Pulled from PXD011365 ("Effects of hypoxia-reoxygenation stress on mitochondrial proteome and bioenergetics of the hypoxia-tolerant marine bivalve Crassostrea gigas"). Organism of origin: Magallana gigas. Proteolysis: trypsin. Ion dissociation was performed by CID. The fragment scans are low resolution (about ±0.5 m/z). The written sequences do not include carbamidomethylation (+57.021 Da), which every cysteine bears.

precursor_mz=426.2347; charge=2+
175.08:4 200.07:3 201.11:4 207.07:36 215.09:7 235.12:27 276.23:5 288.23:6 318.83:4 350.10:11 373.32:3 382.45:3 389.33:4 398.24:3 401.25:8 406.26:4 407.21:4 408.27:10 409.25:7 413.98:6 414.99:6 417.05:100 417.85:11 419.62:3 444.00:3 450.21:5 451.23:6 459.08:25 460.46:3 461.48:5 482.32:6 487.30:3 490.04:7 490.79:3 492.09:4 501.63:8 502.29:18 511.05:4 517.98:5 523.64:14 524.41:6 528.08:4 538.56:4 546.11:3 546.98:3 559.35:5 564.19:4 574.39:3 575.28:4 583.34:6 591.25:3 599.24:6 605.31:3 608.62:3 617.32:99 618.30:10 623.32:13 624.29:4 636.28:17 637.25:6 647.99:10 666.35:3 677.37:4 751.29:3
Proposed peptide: SFDTLLR
Confidence: 0.99
Monoisotopic mass: 850.4549 Da
Error: -0.0 ppm
Backbone bonds with an ion: 5 of 6
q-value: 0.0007
Fragment ions:
* 175.08 = y(1)
* 288.23 = y(2)
* 401.25 = y(3)
* 502.29 = y(4)
* 617.32 = y(5)
* 235.12 = b(2)
* 350.10 = b(3)
* 451.23 = b(4)
* 564.19 = b(5)
* 677.37 = b(6)
* 207.07 = a(2)
* 417.05 = p-H2O^2
* 618.30 = y(5) iso1